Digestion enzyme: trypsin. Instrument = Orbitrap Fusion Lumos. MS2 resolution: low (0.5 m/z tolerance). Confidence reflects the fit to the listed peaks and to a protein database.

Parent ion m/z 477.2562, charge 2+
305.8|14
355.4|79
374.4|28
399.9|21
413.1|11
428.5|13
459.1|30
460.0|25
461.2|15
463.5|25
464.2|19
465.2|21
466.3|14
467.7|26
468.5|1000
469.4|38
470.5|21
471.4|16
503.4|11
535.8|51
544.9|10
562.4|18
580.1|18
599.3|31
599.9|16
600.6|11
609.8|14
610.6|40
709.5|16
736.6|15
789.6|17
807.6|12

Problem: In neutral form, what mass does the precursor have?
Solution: The calculation (m/z − 1.00728) × 2 returns 952.498 Da.

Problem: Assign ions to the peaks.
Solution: precursor-18(2+) 468.5; y(7)(2+) 355.4; y(6) 610.6; y(4) 374.4

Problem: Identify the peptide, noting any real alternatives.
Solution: EDVHVGVAK (confidence 99%)

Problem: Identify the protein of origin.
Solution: Uncharacterized protein (SELMODRAFT_183182, D8S9G4), residues 6 to 14.